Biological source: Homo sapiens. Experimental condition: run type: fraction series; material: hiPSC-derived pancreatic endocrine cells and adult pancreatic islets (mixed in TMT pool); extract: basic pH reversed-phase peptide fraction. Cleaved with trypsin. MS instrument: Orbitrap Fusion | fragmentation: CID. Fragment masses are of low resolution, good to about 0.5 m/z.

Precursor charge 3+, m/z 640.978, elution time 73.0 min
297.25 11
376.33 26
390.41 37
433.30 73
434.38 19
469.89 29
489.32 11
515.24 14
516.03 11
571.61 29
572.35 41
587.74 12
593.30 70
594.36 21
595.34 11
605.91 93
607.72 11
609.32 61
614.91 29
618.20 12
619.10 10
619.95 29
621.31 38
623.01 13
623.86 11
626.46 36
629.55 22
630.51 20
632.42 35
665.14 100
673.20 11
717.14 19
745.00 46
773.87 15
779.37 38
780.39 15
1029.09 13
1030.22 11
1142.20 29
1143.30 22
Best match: (tmt)-TQSC(cam)C(cam)YLWC(cam)GK(tmt) (prob. 99%)
Molecular formula: C77[13C]8H131N19[15N]2O23S3
Theoretical neutral mass: 1919.9098 Da
Share of listed intensity explained: 43%
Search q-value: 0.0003
From protein: Villin-1 (VIL1, P09327)
Protein's organism: Homo sapiens
Stretches of unproven order: T1-Y6
Marked peaks: 297.25 (y3++) | 376.33 (y1) | 390.41 (y4++) | 433.30 (y2) | 434.38 (y2 13C) | 515.24 (b6++) | 571.61 (b7++) | 593.30 (y3) | 594.36 (y3 13C) | 665.14 (b8++) | 745.00 (b9++) | 779.37 (y4) | 780.39 (y4 13C)